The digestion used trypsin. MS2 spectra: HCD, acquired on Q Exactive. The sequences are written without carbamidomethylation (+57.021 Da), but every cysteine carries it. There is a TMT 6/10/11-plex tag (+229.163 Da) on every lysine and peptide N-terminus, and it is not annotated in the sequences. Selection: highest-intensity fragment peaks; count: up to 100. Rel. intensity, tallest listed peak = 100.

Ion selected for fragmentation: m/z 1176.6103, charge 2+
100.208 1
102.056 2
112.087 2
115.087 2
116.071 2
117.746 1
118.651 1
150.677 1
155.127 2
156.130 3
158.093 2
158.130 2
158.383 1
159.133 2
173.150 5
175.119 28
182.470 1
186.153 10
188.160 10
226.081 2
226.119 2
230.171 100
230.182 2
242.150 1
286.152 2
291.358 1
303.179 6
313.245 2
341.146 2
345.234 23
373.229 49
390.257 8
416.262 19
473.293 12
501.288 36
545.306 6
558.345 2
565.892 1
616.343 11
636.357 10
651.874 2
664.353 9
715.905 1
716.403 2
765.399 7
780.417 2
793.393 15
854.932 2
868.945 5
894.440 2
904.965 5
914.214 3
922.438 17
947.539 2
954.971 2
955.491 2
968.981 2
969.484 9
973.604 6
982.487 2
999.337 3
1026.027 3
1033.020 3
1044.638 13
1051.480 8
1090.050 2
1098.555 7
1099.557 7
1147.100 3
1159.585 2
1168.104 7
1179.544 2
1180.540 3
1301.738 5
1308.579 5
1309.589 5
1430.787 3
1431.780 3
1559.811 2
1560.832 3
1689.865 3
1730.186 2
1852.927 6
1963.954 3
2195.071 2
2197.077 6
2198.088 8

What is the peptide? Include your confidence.
E[Methyl]QYEEEQEAKAELQR, probability 0.90

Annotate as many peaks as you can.
175.119 (y1), 303.179 (y2), 416.262 (y3), 545.306 (y4), 616.343 (y5), 973.604 (y6), 1044.638 (y7), 1301.738 (y9), 1430.787 (y10), 1559.811 (y11), 780.417 (y11^2+), 373.229 (b1), 501.288 (b2), 664.353 (b3), 793.393 (b4), 922.438 (b5), 1051.480 (b6), 1179.544 (b7), 1308.579 (b8), 868.945 (b10^2+), 968.981 (b12^2+), 158.093 (y1-NH3), 286.152 (y2-NH3), 345.234 (a1), 473.293 (a2), 636.357 (a3), 765.399 (a4), 894.440 (a5), 1168.104 (p-NH3^2+), 242.150 (internal LQ), 558.345 (internal EAK), 102.056 (imm(E)), 112.087 (imm(R-NH3)), 230.171 (cleaved tag), 1180.540 (b7 M+1), 1309.589 (b8 M+1), 1431.780 (y10 M+1)